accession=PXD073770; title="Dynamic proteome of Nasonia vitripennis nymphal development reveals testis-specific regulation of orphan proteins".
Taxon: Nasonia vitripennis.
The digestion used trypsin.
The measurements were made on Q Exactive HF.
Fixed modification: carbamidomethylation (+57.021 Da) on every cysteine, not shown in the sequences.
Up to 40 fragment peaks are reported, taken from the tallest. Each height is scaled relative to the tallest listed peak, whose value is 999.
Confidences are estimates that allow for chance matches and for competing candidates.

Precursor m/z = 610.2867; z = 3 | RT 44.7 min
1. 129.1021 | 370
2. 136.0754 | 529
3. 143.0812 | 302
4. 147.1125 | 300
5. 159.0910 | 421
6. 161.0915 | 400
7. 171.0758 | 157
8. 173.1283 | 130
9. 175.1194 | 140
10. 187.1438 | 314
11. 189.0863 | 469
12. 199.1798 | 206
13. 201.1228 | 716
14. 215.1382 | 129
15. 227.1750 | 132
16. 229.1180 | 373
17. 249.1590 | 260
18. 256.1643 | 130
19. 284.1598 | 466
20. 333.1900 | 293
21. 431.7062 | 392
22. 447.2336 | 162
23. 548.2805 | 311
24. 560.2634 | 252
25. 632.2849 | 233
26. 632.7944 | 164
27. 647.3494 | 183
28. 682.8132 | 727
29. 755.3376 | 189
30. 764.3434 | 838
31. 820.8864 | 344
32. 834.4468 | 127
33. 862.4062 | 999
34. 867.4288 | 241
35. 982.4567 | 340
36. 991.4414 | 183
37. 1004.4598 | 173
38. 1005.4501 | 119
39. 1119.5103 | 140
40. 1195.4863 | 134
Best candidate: STIYTGSHDGYVTNWK [high, 99%]
Modified residues: none
Theoretical neutral mass: 1827.8428 Da
Mass error: -2.5 ppm
Explained intensity: 77%
Bonds covered: 12 of 15
Precursor neutral mass: 1827.838 Da
Identified fragments: 147.1125 [y_1]; 333.1900 [y_2]; 447.2336 [y_3]; 548.2805 [y_4]; 647.3494 [y_5]; 867.4288 [y_7]; 982.4567 [y_8]; 1119.5103 [y_9]; 560.2634 [y_9++]; 632.2849 [y_11++]; 682.8132 [y_12++]; 764.3434 [y_13++]; 820.8864 [y_14++]; 189.0863 [b_2]; 129.1021 [y_1-H2O]; 755.3376 [y_13-H2O++]; 862.4062 [y_15-H2O++]; 171.0758 [b_2-H2O]; 284.1598 [b_3-H2O]; 161.0915 [a_2]; 173.1283 [int. VT-CO]; 187.1438 [int. TI-CO]; 201.1228 [int. VT]; 215.1382 [int. TI]; 136.0754 [imm Y]; 159.0910 [imm W]